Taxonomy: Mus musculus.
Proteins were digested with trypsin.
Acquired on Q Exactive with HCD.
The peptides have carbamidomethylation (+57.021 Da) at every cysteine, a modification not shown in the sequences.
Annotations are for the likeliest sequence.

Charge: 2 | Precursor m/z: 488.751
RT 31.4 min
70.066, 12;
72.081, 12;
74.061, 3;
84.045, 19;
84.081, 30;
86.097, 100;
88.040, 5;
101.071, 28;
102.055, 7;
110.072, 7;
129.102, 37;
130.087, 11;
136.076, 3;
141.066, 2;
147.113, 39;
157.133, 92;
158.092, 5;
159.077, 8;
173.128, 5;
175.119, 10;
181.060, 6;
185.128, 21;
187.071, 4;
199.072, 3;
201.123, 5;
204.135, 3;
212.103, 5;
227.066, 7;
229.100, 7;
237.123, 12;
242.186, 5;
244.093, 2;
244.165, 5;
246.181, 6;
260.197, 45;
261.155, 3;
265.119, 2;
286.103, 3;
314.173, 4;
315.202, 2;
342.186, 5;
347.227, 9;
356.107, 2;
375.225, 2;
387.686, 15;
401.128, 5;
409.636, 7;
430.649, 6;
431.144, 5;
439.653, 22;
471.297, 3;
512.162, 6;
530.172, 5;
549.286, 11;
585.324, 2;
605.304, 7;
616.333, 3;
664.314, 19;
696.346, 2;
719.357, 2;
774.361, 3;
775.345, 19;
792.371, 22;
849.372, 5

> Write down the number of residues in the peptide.
The peptide is 9 residues long.

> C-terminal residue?
It is lysine (K).

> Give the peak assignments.
72.081 immonium V; 74.061 immonium T; 84.045 immonium Q-NH3; 84.081 immonium K-NH3; 86.097 immonium L/I; 88.040 immonium D; 101.071 immonium Q; 129.102 y1-H2O; 130.087 y1-NH3; 147.113 y1; 157.133 a2; 173.128 internal-TV-CO; 185.128 b2; 201.123 internal-TV; 244.093 internal-QD; 246.181 y2; 347.227 y3; 387.686 y7-H2O++; 549.286 y5; 664.314 y6; 774.361 y7-H2O; 775.345 y7-NH3; 792.371 y7

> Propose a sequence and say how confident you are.
ALQDSDTVK (confidence 99%)

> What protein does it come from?
Torsin-1A-interacting protein 2 (Tor1aip2, Q8BYU6), residues 368 to 376.